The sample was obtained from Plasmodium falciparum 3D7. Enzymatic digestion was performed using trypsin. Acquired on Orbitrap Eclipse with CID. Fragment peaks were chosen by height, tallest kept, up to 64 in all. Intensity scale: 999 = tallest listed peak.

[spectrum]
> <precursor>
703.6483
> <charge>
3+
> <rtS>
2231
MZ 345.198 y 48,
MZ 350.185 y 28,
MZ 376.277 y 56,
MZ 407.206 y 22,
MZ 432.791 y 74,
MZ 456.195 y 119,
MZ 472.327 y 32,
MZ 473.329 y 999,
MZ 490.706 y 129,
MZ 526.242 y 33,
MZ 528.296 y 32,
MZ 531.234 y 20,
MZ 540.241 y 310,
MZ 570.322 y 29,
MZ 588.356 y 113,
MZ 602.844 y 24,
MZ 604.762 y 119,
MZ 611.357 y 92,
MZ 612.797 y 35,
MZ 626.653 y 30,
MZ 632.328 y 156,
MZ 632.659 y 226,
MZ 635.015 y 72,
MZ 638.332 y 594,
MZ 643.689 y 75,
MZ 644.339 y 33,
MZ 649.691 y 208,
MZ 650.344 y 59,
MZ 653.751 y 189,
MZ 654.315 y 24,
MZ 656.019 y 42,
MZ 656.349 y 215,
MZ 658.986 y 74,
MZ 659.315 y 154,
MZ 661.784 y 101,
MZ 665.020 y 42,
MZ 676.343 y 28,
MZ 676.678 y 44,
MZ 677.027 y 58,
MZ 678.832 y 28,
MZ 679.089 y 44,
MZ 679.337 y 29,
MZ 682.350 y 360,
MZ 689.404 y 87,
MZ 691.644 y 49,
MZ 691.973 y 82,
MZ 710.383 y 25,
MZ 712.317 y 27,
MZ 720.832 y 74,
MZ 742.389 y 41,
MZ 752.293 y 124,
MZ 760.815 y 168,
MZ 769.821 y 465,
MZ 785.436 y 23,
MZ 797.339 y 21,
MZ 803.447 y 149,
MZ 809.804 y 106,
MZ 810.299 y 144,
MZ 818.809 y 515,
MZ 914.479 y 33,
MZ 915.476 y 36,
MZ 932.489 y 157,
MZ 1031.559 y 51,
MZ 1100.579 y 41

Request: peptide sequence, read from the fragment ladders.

The precursor at m/z 703.6483, charge 3+, has a neutral mass of 2107.923 Da.

The y-ion series, read from the C-terminus, with a start of 19.018 (water plus a proton):
y1 376.277: +357.259 = K(+229.16)
y2 473.329: +97.052 = P
y3 588.356: +115.027 = D
y4 689.404: +101.048 = T
y5 803.447: +114.043 = N
y6 932.489: +129.042 = E
y7 1031.559: +99.070 = V
The whole peptide (MH+) lies 1077.37 above the last y ion, matching an open gap

Beginning at a proton (1.007), read the b ions from the N-terminus:
b1 345.198: +344.191 = D with the terminal +229.16
b? 797.339: +452.141 = an open gap

The complement of y 1031.559 lies 281.04 from b 797.339: an open gap

So far the sequence reads [TMT6plex]-D<452.141><281.04>VENTDPK[TMT6plex], with masses in place of the unread parts.

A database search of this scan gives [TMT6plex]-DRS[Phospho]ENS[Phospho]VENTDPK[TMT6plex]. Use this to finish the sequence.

452.141 Da is RS[Phospho]E, whose residues add up to 452.142.
281.04 Da is NS[Phospho], whose residues add up to 281.041.
Whole peptide: calculated 2107.923 Da, measured 2107.923.

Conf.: 99%
Annotation: 473.329 -> y(2), 818.809 -> b(11)++, 769.821 -> b(11)-H3PO4++, 540.241 -> b(7)-H3PO4++, 653.751 -> b(8)++, 932.489 -> y(6), 803.447 -> y(5), 810.299 -> b(11)-NH3++, 490.706 -> b(6)-H3PO4++, 752.293 -> b(10)-H2O++, 456.195 -> b(5)++, 604.762 -> b(8)-H3PO4++, 588.356 -> y(3), 809.804 -> b(11)-H2O++, 661.784 -> b(9)-H3PO4++, 689.404 -> y(4), 376.277 -> y(1), 1031.559 -> y(7), 345.198 -> b(1), 1100.579 -> y(8)-H3PO4, 915.476 -> y(6)-H2O iso1, 914.479 -> y(6)-H2O, 570.322 -> b(3)-H3PO4, 350.185 -> b(4)-H3PO4++, 785.436 -> y(5)-H2O, 407.206 -> b(5)-H3PO4++, 797.339 -> b(4)